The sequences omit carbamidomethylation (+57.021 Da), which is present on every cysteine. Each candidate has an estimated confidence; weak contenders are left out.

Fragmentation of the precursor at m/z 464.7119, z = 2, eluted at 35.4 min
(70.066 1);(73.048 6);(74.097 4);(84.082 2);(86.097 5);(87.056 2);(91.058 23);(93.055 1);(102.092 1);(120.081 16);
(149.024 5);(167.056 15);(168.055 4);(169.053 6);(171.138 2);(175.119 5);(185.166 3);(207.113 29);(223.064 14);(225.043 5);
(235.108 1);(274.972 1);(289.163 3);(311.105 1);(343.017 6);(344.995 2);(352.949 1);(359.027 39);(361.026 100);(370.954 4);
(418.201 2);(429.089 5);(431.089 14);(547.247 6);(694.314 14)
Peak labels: 175.119: y1 | 289.163: y2 | 418.201: y3 | 547.247: y4 | 694.314: y5 | 235.108: b2 | 207.113: a2 | 87.056: N immonium | 120.081: F immonium
ID: SFFEENR
Certainty: 98%
Elemental formula: C41H57N11O14
Theoretical neutral mass: 927.4086 Da
Precursor mass error: +0.6 ppm
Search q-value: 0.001
Neutral mass: 927.409 Da

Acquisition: Enzyme: trypsin.